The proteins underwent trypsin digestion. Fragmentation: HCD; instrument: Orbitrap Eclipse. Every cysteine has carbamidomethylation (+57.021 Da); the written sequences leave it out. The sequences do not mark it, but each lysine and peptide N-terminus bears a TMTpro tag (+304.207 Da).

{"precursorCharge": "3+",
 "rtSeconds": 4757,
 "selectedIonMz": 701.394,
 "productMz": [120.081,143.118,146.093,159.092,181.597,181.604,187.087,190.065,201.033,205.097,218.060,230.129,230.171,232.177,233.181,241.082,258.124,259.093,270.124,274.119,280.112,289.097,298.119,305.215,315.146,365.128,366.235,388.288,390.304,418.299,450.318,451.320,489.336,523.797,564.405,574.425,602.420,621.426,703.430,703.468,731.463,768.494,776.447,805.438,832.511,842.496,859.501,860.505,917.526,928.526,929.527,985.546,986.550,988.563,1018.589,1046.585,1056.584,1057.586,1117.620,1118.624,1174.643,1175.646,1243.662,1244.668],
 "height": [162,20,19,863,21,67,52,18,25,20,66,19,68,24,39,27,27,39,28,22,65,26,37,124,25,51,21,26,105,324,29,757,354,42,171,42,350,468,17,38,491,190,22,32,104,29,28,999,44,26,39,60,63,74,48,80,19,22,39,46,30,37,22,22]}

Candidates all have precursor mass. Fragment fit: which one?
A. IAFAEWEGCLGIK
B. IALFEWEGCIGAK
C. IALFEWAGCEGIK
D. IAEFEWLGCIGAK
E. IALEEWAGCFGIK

The answer is IALEEWAGCFGIK, option E.

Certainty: 99%
Annotation:
ion	m/z
imm(F)	120.081
imm(W)	159.092
GC-CO internal	190.065
FG internal	205.097
GC internal	218.060
WA-CO internal	230.129
EE-H2O internal	241.082
WA internal	258.124
EE internal	259.093
AGC internal	289.097
intact tag	305.215
WAG internal	315.146
GCF internal	365.128
a(1)	390.304
b(1)	418.299
y(1)	451.320
b(2)	489.336
y(2)	564.405
a(3)	574.425
b(3)	602.420
y(3)	621.426
a(4)	703.468
b(4)	731.463
y(4)	768.494
a(5)	832.511
b(5)-H2O	842.496
b(5)	860.505
y(5)	928.526
y(6)	985.546
y(6) 13C	986.550
a(6)	1018.589
b(6)	1046.585
y(7)	1056.584
y(7) 13C	1057.586
b(7)	1117.620
b(7) 13C	1118.624
b(8)	1174.643
b(8) 13C	1175.646